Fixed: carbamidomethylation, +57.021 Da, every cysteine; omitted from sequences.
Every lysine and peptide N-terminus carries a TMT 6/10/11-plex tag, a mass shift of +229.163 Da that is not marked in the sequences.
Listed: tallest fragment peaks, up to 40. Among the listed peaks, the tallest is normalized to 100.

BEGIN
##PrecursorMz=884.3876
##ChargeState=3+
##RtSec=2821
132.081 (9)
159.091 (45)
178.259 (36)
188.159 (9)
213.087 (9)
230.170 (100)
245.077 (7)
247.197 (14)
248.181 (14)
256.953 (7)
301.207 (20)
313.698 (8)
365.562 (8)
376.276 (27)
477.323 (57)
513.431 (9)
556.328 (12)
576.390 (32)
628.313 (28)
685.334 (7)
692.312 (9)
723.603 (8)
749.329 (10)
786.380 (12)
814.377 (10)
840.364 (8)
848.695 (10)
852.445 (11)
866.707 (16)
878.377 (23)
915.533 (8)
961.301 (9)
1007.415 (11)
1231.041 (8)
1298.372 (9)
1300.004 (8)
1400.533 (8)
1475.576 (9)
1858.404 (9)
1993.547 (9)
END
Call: AM[Oxidation]EDGEEGS[Phospho]DDEAEWVVTK 0.90
Modifications: oxidation on M2 and phosphorylation on S9
Molecular formula: C102[13C]8H170N23[15N]2O46PS
Theoretical neutral mass: 2650.1399 Da
Precursor mass error: +0.4 ppm
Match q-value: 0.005
Protein: EH domain-containing protein 2 (EHD2, Q9NZN4)
Peptide ends: one end was not made by the enzyme
Residues whose order the peaks leave open: M2-D4, G8-V16
Peak annotations: 159.091 Imm-W; 230.170 intact tag; 301.207 b1; 376.276 y1; 477.323 y2; 576.390 y3; 628.313 b4-CH4SO; 685.334 b5-CH4SO; 692.312 b4; 749.329 b5; 814.377 b6-CH4SO; 878.377 b6; 1007.415 b7

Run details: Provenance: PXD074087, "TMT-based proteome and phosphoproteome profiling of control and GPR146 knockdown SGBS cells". Sample: Homo sapiens. Urea lysis, TCEP/chloroacetamide, Lys-C/trypsin digestion, HLB desalting; TiO2 phosphopeptide enrichment; TMT6plex labelling, pooling, high-pH RP fractionation; nLC1000 with 50 cm EasySpray C18, 70 min gradient, Orbitrap Fusion Lumos DDA positive mode, HCD. The sample: strain: SGBS; material: preadipocyte cells; extract: TiO2-enriched phosphopeptides; multiplexed conditions: control and GPR146 knockdown, 3 replicates each. Enzymatic digestion was performed using trypsin. Instrument used: Orbitrap Fusion Lumos. Fragmentation used: HCD.